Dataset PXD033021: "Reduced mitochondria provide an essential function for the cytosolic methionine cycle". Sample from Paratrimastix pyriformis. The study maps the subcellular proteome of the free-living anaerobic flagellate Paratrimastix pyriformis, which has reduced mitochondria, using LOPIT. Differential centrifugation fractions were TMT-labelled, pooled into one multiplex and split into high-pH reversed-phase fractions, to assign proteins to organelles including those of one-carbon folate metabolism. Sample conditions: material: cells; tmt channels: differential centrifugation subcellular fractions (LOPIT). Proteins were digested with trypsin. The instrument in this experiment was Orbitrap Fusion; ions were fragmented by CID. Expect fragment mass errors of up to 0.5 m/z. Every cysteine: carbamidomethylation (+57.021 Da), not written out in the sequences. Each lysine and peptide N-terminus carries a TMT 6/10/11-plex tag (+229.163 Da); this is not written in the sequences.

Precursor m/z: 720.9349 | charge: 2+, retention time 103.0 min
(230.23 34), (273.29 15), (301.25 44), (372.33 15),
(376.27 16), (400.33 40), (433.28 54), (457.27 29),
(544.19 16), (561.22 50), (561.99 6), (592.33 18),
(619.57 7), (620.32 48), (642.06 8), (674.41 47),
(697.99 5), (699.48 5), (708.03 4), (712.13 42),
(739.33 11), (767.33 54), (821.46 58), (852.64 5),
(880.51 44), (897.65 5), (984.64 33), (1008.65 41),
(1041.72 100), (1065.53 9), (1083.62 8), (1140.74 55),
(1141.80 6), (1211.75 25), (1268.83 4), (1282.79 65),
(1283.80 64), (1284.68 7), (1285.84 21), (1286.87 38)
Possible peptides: {"AVGYFLQGK": "confident, 99%"}
Modifications: only the fixed ones | Elemental formula: C63[13C]8H111N13[15N]2O16 | Calculated monoisotopic mass: 1439.8542 Da | Precursor error: +0.7 ppm | Explained intensity: 71% | Bond coverage: 8 of 8 | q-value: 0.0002 | Species: Paratrimastix pyriformis | Order taken from the database: none
Peak labels:
mz,ion
376.27,y1
433.28,y2
561.22,y3
674.41,y4
821.46,y5
984.64,y6
1041.72,y7
1140.74,y8
301.25,b1
400.33,b2
457.27,b3
620.32,b4
767.33,b5
880.51,b6
1008.65,b7
1065.53,b8
273.29,a1
372.33,a2
592.33,a4
852.64,a6
712.13,parent-18^2
1141.80,y8 iso1